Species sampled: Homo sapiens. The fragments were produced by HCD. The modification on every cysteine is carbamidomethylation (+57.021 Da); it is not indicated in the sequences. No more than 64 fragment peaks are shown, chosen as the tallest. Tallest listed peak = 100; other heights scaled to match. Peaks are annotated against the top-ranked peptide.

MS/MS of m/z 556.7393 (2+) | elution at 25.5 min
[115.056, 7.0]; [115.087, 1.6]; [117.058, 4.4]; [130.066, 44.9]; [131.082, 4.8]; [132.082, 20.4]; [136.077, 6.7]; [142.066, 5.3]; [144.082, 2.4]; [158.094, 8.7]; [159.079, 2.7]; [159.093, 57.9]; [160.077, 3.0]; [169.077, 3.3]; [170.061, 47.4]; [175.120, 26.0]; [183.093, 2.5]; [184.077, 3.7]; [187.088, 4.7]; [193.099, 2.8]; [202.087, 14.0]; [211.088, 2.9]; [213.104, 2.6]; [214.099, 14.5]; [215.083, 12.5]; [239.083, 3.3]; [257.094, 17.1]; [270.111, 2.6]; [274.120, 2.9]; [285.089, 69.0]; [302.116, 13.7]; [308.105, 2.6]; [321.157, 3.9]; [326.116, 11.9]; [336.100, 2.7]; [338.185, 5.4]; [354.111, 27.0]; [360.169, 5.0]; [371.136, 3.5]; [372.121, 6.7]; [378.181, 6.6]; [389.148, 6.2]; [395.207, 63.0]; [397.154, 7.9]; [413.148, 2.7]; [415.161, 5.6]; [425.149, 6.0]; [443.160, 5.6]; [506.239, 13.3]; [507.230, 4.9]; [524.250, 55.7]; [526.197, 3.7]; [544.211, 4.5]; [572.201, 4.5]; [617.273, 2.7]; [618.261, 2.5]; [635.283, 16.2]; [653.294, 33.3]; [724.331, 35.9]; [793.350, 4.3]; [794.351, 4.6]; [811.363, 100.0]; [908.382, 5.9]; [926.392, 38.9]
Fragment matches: {"y1": 175.120, "y2": 338.185, "y3": 395.207, "y4": 524.250, "y5": 653.294, "y6": 724.331, "y7": 811.363, "y8": 926.392, "b2": 302.116, "b3": 389.148, "y1-NH3": 158.094, "y2-NH3": 321.157, "y3-NH3": 378.181, "y4-H2O": 506.239, "y5-H2O": 635.283, "y7-H2O": 793.350, "y8-H2O": 908.382, "b3-H2O": 371.136, "a2": 274.120, "int(SA-CO)": 131.082, "int(SA)": 159.079, "imm. Y": 136.077, "imm. W": 159.093}
Peptide candidates:
- WDSAEEGYR, probability 0.99
Mods: none
Elemental formula: C48H65N13O18
Precursor error: +6.3 ppm
Bond coverage: 8 of 8
Neutral mass: 1111.464 Da
Residues the ladder does not order: none